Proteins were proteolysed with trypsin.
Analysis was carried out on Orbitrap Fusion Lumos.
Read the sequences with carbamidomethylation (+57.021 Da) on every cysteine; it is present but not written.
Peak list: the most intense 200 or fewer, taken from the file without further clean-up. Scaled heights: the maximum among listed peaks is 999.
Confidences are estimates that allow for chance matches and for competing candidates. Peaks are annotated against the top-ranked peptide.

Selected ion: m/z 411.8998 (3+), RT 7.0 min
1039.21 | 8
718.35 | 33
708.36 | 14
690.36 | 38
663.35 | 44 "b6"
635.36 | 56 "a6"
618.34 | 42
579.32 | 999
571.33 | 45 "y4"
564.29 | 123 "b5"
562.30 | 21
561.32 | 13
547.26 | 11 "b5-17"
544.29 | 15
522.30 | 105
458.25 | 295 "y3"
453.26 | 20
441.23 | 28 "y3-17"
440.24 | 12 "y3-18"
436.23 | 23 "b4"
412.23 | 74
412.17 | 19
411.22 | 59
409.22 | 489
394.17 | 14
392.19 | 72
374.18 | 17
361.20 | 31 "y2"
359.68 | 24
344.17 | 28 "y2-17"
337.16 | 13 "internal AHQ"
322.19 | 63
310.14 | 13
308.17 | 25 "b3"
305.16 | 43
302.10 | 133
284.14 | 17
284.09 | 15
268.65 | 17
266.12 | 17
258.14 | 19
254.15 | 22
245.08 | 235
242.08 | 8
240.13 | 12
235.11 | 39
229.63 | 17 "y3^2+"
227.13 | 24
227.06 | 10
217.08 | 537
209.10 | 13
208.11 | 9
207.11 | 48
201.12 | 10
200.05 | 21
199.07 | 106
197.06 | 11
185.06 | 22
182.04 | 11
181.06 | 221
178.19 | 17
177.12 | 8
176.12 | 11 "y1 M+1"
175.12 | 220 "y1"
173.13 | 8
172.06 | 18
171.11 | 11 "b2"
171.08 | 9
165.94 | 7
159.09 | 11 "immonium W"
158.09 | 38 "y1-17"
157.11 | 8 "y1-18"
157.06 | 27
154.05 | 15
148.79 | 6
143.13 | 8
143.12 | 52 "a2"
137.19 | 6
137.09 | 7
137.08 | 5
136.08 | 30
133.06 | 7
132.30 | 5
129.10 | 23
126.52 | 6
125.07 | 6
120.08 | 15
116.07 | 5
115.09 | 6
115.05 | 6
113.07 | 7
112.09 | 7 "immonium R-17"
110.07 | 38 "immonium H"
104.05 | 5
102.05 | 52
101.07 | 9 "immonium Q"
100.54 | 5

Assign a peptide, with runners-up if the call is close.
VAHQQVLPWR
How sure: confident, 99%

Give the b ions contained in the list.
b2, b3, b4, b5 and b6.

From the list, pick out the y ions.
y1, y2, y3 and y4.

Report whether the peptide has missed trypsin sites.
There are none.

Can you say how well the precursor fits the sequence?
The mass error is -0.2 ppm, as the calculated m/z is 411.8999.